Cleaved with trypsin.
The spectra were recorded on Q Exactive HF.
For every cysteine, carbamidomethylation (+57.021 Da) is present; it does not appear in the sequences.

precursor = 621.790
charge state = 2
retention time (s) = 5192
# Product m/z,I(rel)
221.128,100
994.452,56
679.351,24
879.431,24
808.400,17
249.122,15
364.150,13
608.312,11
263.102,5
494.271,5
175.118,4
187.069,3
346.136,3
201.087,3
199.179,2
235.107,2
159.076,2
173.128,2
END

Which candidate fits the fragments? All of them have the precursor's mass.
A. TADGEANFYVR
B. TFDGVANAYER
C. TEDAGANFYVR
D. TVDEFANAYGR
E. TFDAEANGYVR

Best fit: E

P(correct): 99%
Fragment annotation: 175.118 y1, 494.271 y4, 608.312 y5, 679.351 y6, 808.400 y7, 879.431 y8, 994.452 y9, 249.122 b2, 364.150 b3, 346.136 b3-H2O, 221.128 a2, 159.076 int DA-CO, 187.069 int DA, 201.087 int AE, 235.107 int FD-CO, 263.102 int FD